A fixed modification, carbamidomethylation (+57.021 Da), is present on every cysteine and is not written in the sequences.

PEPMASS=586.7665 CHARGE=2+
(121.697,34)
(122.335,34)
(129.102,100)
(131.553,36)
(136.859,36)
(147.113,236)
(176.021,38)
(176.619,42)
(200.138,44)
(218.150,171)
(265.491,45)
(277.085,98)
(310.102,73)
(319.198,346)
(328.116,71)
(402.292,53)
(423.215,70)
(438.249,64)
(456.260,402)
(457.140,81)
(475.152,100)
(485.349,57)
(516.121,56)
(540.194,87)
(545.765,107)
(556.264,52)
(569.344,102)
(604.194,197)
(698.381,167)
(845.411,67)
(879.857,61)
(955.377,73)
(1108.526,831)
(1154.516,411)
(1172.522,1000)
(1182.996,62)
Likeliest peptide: [Gln->pyro-Glu]-QSEM[Oxidation]EIHTAK
Probability: 99%
Modifications: cyclisation to pyroglutamate on the N-terminus and oxidation on M4
Matched intensity: 64%
Bond coverage: 7 of 9
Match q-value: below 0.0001
Precursor neutral mass: 1171.518 Da
Peak identities:
- parent, 1172.52
- y4, 456.26
- y3, 319.20
- y1, 147.11
- b5, 604.19
- y2, 218.15
- y6, 698.38
- y5, 569.34
- b4, 475.15
- y1-H2O, 129.10
- int(EM[Oxidation]), 277.09
- b5-CH4SO, 540.19
- b4-H2O, 457.14
- b3-H2O, 310.10
- b8, 955.38
- b3, 328.12
- y7(2+), 423.22
- y7, 845.41
- y4-H2O, 438.25

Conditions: Species listed for the study: Spodoptera frugiperda and Trichoplusia ni. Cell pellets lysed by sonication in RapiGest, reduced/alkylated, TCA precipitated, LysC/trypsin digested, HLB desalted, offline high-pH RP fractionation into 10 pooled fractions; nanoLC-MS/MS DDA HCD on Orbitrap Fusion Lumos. Sample details: strain: High Five; material: cells; extract: tryptic peptides, high pH reversed-phase prefractionated; method: MaxQuant Andromeda peak list, HCD FTMS. Enzyme used for proteolysis: trypsin. Processing: isotope clusters collapsed and converted to charge 1; other peaks left as measured.